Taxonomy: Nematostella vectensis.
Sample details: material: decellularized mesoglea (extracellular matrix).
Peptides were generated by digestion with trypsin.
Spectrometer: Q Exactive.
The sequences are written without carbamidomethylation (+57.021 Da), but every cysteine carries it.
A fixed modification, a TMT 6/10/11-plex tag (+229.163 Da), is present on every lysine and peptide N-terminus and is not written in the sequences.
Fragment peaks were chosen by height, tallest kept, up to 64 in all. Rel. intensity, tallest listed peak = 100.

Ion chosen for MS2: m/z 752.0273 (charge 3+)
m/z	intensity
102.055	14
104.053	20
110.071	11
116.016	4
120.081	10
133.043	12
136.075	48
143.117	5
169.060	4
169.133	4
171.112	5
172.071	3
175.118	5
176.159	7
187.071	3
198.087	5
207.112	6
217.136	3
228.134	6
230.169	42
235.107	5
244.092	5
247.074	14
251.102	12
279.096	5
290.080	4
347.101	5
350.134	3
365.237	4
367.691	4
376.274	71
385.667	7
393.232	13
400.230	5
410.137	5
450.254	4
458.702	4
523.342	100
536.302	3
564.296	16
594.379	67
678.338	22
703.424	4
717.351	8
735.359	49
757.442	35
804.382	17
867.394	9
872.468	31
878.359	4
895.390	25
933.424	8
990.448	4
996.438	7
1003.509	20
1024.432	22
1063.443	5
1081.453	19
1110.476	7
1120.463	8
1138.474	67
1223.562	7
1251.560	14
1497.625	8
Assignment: YGNNGCEGGLMDYAFK
ID confidence: 0.99
Also possible: nothing close
Monoisotopic mass: 2253.0600 Da
Matched intensity: 91%
Bond coverage: 15 of 15
Source protein: Cathepsin L (NEMVEDRAFT_v1g180651, A7RPY5)
Observed mass: 2253.060 Da
Fragment annotation:
102.055	14	imm. E
104.053	20	imm. M
110.071	11	?
116.016	4	?
120.081	10	imm. F
133.043	12	imm. C(cam)
136.075	48	imm. Y
143.117	5	internal GL-CO
169.060	4	internal EG-H2O
169.133	4	?
171.112	5	internal GL
172.071	3	internal GN
175.118	5	?
176.159	7	?
187.071	3	internal EG
198.087	5	?
207.112	6	internal YA-CO
217.136	3	?
228.134	6	internal GGL
230.169	42	intact tag
235.107	5	internal YA
244.092	5	internal EGG
247.074	14	internal MD
251.102	12	internal DY-CO
279.096	5	internal DY
290.080	4	internal CE
347.101	5	internal GCE
350.134	3	internal DYA
365.237	4	a1
367.691	4	?
376.274	71	y1
385.667	7	?
393.232	13	b1
400.230	5	?
410.137	5	internal MDY
450.254	4	b2
458.702	4	?
523.342	100	y2
536.302	3	a3
564.296	16	b3
594.379	67	y3
678.338	22	b4
703.424	4	?
717.351	8	b5-H2O
735.359	49	b5
757.442	35	y4
804.382	17	?
867.394	9	a6
872.468	31	y5
878.359	4	b6-NH3
895.390	25	b6
933.424	8	?
990.448	4	?
996.438	7	a7
1003.509	20	y6
1024.432	22	b7
1063.443	5	b8-H2O
1081.453	19	b8
1110.476	7	a9
1120.463	8	b9-H2O
1138.474	67	b9
1223.562	7	a10
1251.560	14	b10
1497.625	8	b12